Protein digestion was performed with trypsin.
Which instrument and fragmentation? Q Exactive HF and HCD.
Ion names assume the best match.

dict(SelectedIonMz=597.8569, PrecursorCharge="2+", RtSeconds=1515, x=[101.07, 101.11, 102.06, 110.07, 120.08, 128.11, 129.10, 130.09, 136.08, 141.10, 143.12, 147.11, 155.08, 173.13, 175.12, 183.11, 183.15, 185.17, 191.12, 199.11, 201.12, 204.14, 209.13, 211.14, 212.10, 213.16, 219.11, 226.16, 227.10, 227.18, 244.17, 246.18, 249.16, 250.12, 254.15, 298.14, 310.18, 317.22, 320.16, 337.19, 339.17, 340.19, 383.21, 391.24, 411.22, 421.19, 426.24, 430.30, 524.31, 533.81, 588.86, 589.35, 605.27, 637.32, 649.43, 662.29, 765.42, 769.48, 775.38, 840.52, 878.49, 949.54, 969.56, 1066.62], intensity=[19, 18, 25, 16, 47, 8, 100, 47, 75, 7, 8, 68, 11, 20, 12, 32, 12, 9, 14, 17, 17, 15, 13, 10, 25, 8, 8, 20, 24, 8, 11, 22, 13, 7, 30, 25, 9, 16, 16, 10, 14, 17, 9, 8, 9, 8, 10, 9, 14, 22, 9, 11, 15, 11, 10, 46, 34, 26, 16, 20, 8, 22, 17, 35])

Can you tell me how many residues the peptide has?
11 residues.

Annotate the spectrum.
101.11 = a1, 102.06 = immonium E, 129.10 = y1-H2O, 130.09 = y1-NH3, 147.11 = y1, 209.13 = b2-NH3, 226.16 = b2, 246.18 = y2, 298.14 = int. PEA, 310.18 = b6-NH3²⁺, 317.22 = y3, 337.19 = b3-H2O, 340.19 = int. PIE, 383.21 = b7²⁺, 411.22 = int. EAPI, 426.24 = b4, 430.30 = y4, 524.31 = int. PIEIA, 533.81 = y10²⁺, 588.86 = p-H2O²⁺, 589.35 = p-NH3²⁺, 637.32 = int. PEAPIE, 765.42 = b7, 769.48 = y7, 840.52 = y8, 878.49 = b8, 949.54 = b9, 969.56 = y9, 1066.62 = y10

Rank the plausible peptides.
KPEAPIEIAVK
Reliability: confident

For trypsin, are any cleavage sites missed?
Count: 0.